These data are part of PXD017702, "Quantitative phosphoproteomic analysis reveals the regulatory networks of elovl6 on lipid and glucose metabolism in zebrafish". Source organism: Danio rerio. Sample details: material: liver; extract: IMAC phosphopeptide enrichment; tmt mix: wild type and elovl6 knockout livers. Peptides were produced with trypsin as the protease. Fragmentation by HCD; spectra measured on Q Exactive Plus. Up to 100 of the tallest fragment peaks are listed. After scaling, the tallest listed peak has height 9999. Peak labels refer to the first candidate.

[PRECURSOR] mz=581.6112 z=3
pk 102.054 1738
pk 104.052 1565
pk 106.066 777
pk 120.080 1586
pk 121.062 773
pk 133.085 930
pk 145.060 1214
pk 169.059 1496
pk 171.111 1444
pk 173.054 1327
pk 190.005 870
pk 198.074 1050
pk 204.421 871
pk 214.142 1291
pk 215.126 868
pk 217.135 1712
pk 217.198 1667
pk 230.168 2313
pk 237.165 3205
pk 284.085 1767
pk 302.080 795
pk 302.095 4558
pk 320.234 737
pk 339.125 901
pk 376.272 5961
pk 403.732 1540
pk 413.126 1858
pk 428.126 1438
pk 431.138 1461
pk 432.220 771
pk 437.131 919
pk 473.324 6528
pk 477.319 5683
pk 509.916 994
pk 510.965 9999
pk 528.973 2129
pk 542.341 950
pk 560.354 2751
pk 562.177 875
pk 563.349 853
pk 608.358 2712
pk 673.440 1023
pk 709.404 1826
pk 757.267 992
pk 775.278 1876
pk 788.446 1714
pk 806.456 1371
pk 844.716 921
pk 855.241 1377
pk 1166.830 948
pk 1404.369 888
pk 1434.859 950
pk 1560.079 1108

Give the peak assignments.
376.272 is y1 +K[TMT6plex] | 477.319 is y2 +T | 608.358 is y3 +M | 709.404 is y4 +T | 806.456 is y5 +P | 403.732 is y5 2+ | 302.095 is b3 +[Acetyl]-SGD | 431.138 is b4 +E | 562.177 is b5 +M | 788.446 is y5-H2O | 169.059 is b2-H2O | 284.085 is b3-H2O | 413.126 is b4-H2O | 102.054 is a1 | 104.052 is Imm-M | 120.080 is Imm-F | 230.168 is tag ion

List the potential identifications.
[Acetyl]-SGDEMIFDPTMTK[TMT6plex]
How sure: very strong

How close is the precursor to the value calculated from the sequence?
The theoretical m/z is 581.6108, which gives an error of +0.7 ppm.

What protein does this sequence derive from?
Eukaryotic translation initiation factor 2 subunit 2 (eif2s2, Q6NY78), residues 2 to 14.